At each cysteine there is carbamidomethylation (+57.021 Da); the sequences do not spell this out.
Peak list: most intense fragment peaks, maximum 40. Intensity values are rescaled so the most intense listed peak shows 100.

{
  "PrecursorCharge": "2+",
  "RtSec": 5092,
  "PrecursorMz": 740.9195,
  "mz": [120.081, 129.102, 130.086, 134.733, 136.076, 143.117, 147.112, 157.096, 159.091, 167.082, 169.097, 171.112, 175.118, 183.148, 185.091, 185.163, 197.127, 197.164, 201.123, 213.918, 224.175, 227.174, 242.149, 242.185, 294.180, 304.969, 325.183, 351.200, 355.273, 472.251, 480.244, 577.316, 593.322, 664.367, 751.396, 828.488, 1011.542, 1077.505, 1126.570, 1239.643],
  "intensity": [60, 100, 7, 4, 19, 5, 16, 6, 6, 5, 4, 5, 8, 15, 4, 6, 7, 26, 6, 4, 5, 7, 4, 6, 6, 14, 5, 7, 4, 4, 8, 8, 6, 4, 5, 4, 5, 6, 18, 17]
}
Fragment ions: 147.112 -> y(1) +K, 294.180 -> y(2) +F, 351.200 -> y(3) +G, 480.244 -> y(4) +E, 593.322 -> y(5) +L, 664.367 -> y(6) +A, 751.396 -> y(7) +S, 1011.542 -> y(9) +FL, 1126.570 -> y(10) +D, 1239.643 -> y(11) +I, 242.185 -> b(2) +KI, 355.273 -> b(3) +I, 129.102 -> y(1)-H2O, 130.086 -> y(1)-NH3, 224.175 -> b(2)-H2O, 120.081 -> immonium F
Top candidate: KIIDFLSALEGFK
Estimated confidence: 99%
Molecular formula: C71H113N15O19 | Calculated monoisotopic mass: 1479.8337 Da | Error: -6.3 ppm | Matched intensity: 60% | Bond coverage: 10 of 12 | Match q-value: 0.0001 | Order not shown by the fragments: K1-I2, F5-L6

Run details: Derived from Mus musculus. Sample conditions: material: male germ cells; fraction: fraction 5. Protein cleavage by trypsin. The peptide ions were fragmented by HCD; the mass spectrometer was Q Exactive HF.